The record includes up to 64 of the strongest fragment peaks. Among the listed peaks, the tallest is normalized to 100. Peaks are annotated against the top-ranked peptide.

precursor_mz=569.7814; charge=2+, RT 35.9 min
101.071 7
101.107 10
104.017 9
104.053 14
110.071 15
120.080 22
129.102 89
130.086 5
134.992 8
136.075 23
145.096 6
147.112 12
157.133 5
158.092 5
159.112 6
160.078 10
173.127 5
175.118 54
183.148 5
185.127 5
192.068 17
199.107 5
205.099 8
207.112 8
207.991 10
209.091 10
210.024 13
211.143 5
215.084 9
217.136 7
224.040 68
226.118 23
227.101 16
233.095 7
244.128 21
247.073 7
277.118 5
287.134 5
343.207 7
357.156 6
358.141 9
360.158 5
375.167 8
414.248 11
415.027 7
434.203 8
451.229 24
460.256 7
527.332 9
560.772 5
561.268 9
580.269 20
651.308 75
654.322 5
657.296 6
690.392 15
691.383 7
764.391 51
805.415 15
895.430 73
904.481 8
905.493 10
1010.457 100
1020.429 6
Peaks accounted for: 175.118 y1, 451.229 y3, 580.269 y4, 651.308 y5, 764.391 y6, 895.430 y7, 1010.457 y8, 244.128 b2, 375.167 b3, 158.092 y1-NH3, 287.134 y2-NH3, 434.203 y3-NH3, 226.118 b2-H2O, 227.101 b2-NH3, 357.156 b3-H2O, 358.141 b3-NH3, 101.107 a1, 560.772 parent-H2O 2+, 561.268 parent-NH3 2+, 157.133 internal LA-CO, 185.127 internal LA, 247.073 internal DM, 277.118 internal EF, 360.158 internal DML, 104.053 imm M, 120.080 imm F
Leading candidate: KDMLAEFER
Estimated confidence: 0.99
Alternatives: n/a
Formula: C49H79N13O16S; Calculated monoisotopic mass: 1137.5488 Da; Precursor error: -0.5 ppm; Matched intensity: 55%; Bonds covered: 7 of 8; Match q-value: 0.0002; Neutral mass: 1137.548 Da; Order not fixed by the main ion series: F7-E8

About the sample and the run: Peptides were produced with trypsin as the protease. For these measurements the instrument was Q Exactive HF.